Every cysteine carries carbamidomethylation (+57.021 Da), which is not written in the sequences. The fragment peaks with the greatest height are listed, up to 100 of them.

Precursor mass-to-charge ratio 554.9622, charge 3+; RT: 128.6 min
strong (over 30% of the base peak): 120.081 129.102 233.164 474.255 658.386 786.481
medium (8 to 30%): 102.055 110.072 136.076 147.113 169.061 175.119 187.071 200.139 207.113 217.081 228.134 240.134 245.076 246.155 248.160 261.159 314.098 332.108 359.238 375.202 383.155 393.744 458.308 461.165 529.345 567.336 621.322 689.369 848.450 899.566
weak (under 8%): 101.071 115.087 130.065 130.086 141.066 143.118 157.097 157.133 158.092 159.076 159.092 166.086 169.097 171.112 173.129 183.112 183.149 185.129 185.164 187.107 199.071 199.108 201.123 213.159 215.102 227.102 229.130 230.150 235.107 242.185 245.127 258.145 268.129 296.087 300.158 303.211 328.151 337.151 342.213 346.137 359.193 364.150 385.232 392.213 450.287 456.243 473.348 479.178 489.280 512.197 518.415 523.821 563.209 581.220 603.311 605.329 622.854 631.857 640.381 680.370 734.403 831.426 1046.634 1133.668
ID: EGVDESFIKEAVLAR
Match confidence: very high, 99%
PTMs: none
Formula: C73H119N19O25
Calculated mass: 1661.8625 Da
Precursor error: +1.4 ppm
Matched intensity: 69%
Bonds covered: 13 of 14
Protein match: HEAT repeat-containing protein 1 (HEATR1, Q9H583)
Species: Homo sapiens
Order taken from the database: E1-G2
Peak annotations: a1 = 102.055 | imm(F) = 120.081 | int GV-CO = 129.102 | int AV-CO = 143.118 | int GV = 157.097 | int LA-CO = 157.133 | y1-NH3 = 158.092 | a2 = 159.076 | b2-H2O = 169.061 | int AV = 171.112 | y1 = 175.119 | int LA = 185.129 | int VL-CO = 185.164 | b2 = 187.071 | int VD-CO = 187.107 | int ES-H2O = 199.071 | int SF-CO = 207.113 | int VL = 213.159 | int VD = 215.102 | int ES = 217.081 | y2-NH3 = 229.130 | int FI-CO = 233.164 | int SF = 235.107 | int IK = 242.185 | int DE = 245.076 | y2 = 246.155 | a3 = 258.145 | int FI = 261.159 | b3-H2O = 268.129 | int DES-H2O = 314.098 | int DES = 332.108 | y3-NH3 = 342.213 | int ESF-H2O = 346.137 | y3 = 359.238 | int ESF = 364.150 | b4-H2O = 383.155 | y7-NH3²⁺ = 385.232 | y7²⁺ = 393.744 | y8²⁺ = 450.287 | y4 = 458.308 | int DESF = 479.178 | b5-H2O = 512.197 | y9²⁺ = 523.821 | y5 = 529.345 | y10²⁺ = 567.336 | y11-H2O²⁺ = 622.854 | y11²⁺ = 631.857 | y6-H2O = 640.381 | y6 = 658.386 | y12-H2O²⁺ = 680.370 | y12²⁺ = 689.369 | y7 = 786.481 | y8 = 899.566 | y9 = 1046.634 | y10 = 1133.668

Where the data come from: Derived from Homo sapiens. The sample: material: peripheral blood mononuclear cells; treatment: untreated control; extract: nuclear proteins; method: Q Exactive LC-MS/MS. The sample was digested using trypsin. MS2 fragmentation method: HCD.